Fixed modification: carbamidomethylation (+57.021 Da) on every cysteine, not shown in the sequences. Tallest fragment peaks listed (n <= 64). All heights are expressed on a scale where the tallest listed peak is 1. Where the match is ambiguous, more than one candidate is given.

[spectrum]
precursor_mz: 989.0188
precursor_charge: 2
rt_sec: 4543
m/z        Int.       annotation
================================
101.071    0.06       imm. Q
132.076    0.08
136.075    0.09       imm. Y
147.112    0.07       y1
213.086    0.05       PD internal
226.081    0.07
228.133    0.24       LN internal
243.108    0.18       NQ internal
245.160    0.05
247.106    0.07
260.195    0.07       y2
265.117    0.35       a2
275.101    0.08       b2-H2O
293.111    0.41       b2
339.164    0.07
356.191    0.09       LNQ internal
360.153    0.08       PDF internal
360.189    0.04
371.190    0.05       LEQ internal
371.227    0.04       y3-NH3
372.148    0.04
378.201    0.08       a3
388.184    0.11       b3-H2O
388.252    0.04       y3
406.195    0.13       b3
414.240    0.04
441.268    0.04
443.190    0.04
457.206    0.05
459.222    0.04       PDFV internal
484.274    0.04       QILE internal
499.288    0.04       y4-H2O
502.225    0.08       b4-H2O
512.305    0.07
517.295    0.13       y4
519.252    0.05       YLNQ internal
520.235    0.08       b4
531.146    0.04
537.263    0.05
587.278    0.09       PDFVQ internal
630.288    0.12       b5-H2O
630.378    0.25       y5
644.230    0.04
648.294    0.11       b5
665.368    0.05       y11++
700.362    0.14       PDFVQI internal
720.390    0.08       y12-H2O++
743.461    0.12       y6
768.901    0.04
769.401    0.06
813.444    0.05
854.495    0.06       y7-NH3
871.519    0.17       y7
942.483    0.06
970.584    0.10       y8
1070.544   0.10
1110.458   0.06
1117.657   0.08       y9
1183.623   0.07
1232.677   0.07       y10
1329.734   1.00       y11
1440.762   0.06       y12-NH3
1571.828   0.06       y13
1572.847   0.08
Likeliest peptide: EYLNQPDFVQILEQLK 0.99
Elemental formula: C91H141N21O28
Calculated mass: 1976.0255 Da
Precursor mass error: -1.2 ppm
Share of listed intensity explained: 80%
Backbone bonds with an ion: 14 of 15
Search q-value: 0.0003
Protein: Stress-induced-phosphoprotein 1 (LOC116296946, A0A6P8I070)

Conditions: The sample material stems from Actinia fragacea. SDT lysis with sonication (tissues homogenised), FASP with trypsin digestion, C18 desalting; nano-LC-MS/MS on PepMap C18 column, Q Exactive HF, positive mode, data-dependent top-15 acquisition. Sample details: extract: SDT buffer protein extract, trypsin digest. Proteolytic enzyme: trypsin. These spectra were measured on Q Exactive HF.